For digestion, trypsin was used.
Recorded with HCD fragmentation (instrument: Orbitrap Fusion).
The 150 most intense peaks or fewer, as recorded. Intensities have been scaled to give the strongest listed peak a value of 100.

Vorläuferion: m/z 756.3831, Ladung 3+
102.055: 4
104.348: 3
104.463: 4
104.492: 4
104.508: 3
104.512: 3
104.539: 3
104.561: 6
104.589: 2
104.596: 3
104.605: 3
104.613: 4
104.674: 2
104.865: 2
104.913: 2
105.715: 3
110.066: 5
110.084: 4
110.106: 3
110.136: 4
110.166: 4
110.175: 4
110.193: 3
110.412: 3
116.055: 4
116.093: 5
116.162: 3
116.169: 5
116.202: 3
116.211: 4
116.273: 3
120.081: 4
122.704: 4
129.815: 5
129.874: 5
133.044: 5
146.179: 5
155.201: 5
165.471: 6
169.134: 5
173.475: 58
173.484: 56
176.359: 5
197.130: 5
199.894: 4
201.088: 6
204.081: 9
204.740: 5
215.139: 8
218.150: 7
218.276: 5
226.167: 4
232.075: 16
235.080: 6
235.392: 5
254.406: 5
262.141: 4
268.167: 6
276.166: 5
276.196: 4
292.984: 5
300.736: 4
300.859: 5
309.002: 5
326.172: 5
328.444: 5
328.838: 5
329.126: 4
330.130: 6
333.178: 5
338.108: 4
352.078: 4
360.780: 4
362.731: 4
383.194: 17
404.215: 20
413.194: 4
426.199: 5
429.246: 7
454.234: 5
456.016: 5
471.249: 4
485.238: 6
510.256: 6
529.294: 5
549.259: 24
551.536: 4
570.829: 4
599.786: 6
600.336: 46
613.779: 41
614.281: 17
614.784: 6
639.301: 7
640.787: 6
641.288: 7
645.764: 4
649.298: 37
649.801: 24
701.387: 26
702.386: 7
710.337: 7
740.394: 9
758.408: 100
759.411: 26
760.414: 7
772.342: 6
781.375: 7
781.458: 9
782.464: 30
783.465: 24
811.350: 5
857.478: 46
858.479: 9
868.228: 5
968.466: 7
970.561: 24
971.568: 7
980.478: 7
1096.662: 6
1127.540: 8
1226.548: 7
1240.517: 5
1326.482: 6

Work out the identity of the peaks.
y2 +AK	218.150
y3 +D	333.178
y4 +A	404.215
y6 +PV	600.336
y7 +T	701.387
y8 +G	758.408
y9 +V	857.478
y9²⁺	429.246
y10 +L	970.561
b2 +C[Carbamidomethyl]A	232.075
b7	772.342
b9 +PV	968.466
b10²⁺ +E	549.259
b11 +E	1226.548
b11²⁺	613.779
b12²⁺ +A	649.298
y8-H2O	740.394
b8-H2O²⁺	426.199
b12-NH3²⁺	640.787
a1	133.044
a2	204.081
internal PV-CO	169.134
internal PV	197.130
internal EA	201.088
internal PVA	268.167
internal PVE	326.172
internal EEA	330.130
internal PVAD	383.194
internal PVADA	454.234
internal PSPVE	510.256
internal PSPVEE	639.301
imm(E)	102.055
b11²⁺ iso1	614.281
b11²⁺ iso2	614.784
b12-NH3²⁺ iso1	641.288
b12²⁺ iso1	649.801
y7 iso1	702.386
y8 iso1	759.411
y8 iso2	760.414
y9 iso1	858.479
y10 iso1	971.568

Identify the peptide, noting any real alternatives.
C[Carbamidomethyl]ANNKPSPVEEALVGTPVADAK
Match probability: 0.99
Alternatives: none close

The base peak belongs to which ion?
Ion y8 is the peak at m/z 758.408: the last 8 residues (GTPVADAK), charge 1+.

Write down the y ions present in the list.
y2, y3, y4, y6, y7, y8, y9 and y10.

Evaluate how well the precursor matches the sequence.
A theoretical m/z of 756.3827 puts the error at +0.5 ppm.

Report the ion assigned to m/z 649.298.
m/z 649.298, ion b12²⁺, the first 12 residues (CANNKPSPVEEA), charge 2+.